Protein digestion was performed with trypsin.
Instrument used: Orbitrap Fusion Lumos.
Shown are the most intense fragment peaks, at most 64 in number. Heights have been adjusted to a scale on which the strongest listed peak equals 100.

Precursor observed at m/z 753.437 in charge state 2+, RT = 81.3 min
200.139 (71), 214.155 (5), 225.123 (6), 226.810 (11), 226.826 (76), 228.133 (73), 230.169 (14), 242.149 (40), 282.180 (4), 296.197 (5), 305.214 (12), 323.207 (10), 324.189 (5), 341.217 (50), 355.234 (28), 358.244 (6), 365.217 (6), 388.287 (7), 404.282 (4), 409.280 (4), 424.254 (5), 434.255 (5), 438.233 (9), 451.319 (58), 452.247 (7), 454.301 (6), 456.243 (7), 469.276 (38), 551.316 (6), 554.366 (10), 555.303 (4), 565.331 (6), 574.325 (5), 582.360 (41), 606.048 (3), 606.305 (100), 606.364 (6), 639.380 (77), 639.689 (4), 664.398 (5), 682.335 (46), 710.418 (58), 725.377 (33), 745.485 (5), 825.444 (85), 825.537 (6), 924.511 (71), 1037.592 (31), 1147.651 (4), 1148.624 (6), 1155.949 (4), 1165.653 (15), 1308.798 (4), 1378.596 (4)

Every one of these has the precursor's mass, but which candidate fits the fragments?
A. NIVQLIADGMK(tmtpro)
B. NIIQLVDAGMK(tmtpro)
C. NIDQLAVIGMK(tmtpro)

Candidate B, NIIQLVDAGMK(tmtpro). A count of matched b and y ions gives 6 for A, 11 for B and 5 for C.

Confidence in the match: high
Annotated peaks: a2 (200.139) | int. IQ-CO (214.155) | b2 (228.133) | int. IQ (242.149) | intact tag (305.214) | b3-H2O (323.207) | b3-NH3 (324.189) | b3 (341.217) | int. IIQ (355.234) | y1 (451.319) | b4-NH3 (452.247) | int. IQLV (454.301) | int. QLVD (456.243) | b4 (469.276) | a5 (554.366) | b5-NH3 (565.331) | y8-H2O++ (574.325) | b5 (582.360) | y3 (639.380) | b6-NH3 (664.398) | y4 (710.418) | y5 (825.444) | b9 (924.511) | y7 (1037.592) | y8-H2O (1147.651) | y8-NH3 (1148.624) | y8 (1165.653)